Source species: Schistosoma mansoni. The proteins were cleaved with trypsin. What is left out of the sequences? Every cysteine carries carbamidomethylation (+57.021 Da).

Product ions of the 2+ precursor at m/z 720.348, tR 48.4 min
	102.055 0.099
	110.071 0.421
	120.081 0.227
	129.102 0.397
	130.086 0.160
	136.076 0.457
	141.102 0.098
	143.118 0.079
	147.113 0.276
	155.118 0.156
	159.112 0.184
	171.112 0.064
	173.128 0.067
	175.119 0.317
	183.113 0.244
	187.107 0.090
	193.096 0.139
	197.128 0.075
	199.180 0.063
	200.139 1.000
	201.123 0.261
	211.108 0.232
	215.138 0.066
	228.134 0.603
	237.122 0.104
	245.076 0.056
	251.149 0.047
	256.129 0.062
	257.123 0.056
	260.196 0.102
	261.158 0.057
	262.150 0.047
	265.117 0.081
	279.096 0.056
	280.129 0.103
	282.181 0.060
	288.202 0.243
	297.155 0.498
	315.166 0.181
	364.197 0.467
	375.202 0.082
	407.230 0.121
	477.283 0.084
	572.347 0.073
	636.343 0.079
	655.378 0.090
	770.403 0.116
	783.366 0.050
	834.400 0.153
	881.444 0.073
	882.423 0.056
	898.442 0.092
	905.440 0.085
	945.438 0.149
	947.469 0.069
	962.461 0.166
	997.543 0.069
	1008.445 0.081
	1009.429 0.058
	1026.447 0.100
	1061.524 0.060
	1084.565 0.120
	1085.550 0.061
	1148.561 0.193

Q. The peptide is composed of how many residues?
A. Residues: 12.

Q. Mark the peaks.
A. 147.113 [y1 +K], 260.196 [y2 +I], 407.230 [y3 +M(+15.99)], 636.343 [y5 +TQ], 783.366 [y6 +M(+15.99)], 1026.447 [y8 +QD], 228.134 [b2 +NL], 315.166 [b3 +S], 129.102 [y1-H2O], 130.086 [y1-NH3], 834.400 [y7-CH4SO], 962.461 [y8-CH4SO], 1008.445 [y8-H2O], 1009.429 [y8-NH3], 1061.524 [y9-CH4SO], 1148.561 [y10-CH4SO], 211.108 [b2-NH3], 297.155 [b3-H2O], 200.139 [a2]

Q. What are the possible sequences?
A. NLSVQDM(+15.99)TQM(+15.99)IK
Assignment confidence: very high
Close rivals: none